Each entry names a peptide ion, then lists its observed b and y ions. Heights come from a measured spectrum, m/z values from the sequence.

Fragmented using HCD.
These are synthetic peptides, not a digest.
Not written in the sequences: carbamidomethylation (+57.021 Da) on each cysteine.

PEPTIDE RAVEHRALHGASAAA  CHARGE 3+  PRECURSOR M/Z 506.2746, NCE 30
(161.092,49%) y(2)
(456.257,29%) b(4)
(467.272,19%) b(8)^2
(535.802,20%) b(9)^2
(599.831,29%) b(11)^2
(643.347,50%) b(12)^2
(678.866,100%) b(13)^2
(714.384,49%) b(14)^2

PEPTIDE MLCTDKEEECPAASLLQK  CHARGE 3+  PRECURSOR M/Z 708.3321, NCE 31
(147.113,14%) y(1)
(245.132,30%) b(2)
(275.171,12%) y(2)
(388.255,13%) y(3)
(405.162,12%) b(3)
(414.253,60%) y(8)^2
(494.268,10%) y(9)^2
(501.340,5%) y(4)
(504.212,3%) b(8)^2
(568.734,3%) b(9)^2
(588.372,24%) y(5)
(621.237,3%) b(5)
(648.749,5%) b(10)^2
(659.409,34%) y(6)
(730.446,23%) y(7)
(749.332,4%) b(6)
(751.880,5%) y(13)^2
(809.393,5%) y(14)^2
(827.499,100%) y(8)
(859.917,14%) y(15)^2
(878.375,4%) b(7)
(939.932,56%) y(16)^2
(987.529,12%) y(9)
(996.474,10%) y(17)^2
(1007.417,9%) b(8)
(1116.572,5%) y(10)
(1136.460,20%) b(9)
(1296.490,10%) b(10)
(1374.657,3%) y(12)

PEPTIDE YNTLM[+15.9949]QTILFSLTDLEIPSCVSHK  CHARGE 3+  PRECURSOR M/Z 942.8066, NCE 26
(147.113,2%) y(1)
(278.114,11%) b(2)
(371.204,4%) y(3)
(379.161,10%) b(3)
(407.697,11%) y(7)^2
(464.239,6%) y(8)^2
(492.245,2%) b(4)
(585.303,3%) y(10)^2
(630.303,3%) y(5)
(639.281,2%) b(5)
(693.340,3%) y(12)^2
(717.335,4%) y(6)
(767.339,3%) b(6)
(793.398,3%) y(14)^2
(814.388,100%) y(7)
(866.932,4%) y(15)^2
(868.387,3%) b(7)
(923.474,4%) y(16)^2
(927.472,21%) y(8)
(980.016,3%) y(17)^2
(981.471,8%) b(8)
(1030.540,5%) y(18)^2
(1056.514,17%) y(9)
(1094.555,14%) b(9)
(1094.570,14%) y(19)^2
(1168.087,12%) y(20)^2
(1169.598,5%) y(10)
(1224.629,6%) y(21)^2
(1241.623,5%) b(10)
(1275.153,6%) y(22)^2
(1284.625,12%) y(11)
(1328.656,3%) b(11)
(1332.175,2%) y(23)^2
(1385.673,10%) y(12)
(1585.789,4%) y(14)
(1732.857,3%) y(15)
(1845.942,3%) y(16)